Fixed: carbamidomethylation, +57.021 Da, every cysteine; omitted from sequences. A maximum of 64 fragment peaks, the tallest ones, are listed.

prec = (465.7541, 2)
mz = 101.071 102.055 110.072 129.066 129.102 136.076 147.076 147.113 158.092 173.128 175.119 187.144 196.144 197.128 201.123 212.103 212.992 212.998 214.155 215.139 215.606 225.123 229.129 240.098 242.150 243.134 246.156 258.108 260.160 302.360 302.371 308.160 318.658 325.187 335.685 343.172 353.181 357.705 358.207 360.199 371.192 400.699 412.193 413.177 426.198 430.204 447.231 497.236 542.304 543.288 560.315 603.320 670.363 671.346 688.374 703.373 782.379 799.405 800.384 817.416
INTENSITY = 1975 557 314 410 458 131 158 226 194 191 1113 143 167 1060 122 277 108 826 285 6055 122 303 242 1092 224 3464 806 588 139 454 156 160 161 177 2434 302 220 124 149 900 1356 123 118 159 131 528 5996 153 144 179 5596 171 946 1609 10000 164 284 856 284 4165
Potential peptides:
* IEQLSNAR (firm)
Modifications: none
Elemental formula: C38H67N13O14
Precursor error: +0.6 ppm
Bond coverage: 7 of 7
Fragment matches: 175.119 y1, 246.156 y2, 360.199 y3, 447.231 y4, 560.315 y5, 688.374 y6, 817.416 y7, 243.134 b2, 371.192 b3, 158.092 y1-17, 229.129 y2-17, 343.172 y3-17, 430.204 y4-17, 215.606 y4-17(2+), 542.304 y5-18, 543.288 y5-17, 670.363 y6-18, 671.346 y6-17, 335.685 y6-18(2+), 799.405 y7-18, 800.384 y7-17, 400.699 y7-17(2+), 225.123 b2-18, 353.181 b3-18, 215.139 a2, 173.128 internal LS-28, 201.123 internal LS, 214.155 internal QL-28, 240.098 internal EQ-18, 242.150 internal QL, 258.108 internal EQ, 101.071 immonium Q, 102.055 immonium E

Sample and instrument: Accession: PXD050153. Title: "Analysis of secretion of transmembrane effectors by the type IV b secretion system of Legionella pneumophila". Origin (species): Legionella pneumophila. Proteolysis: trypsin. Fragmentation: HCD; instrument: Q Exactive.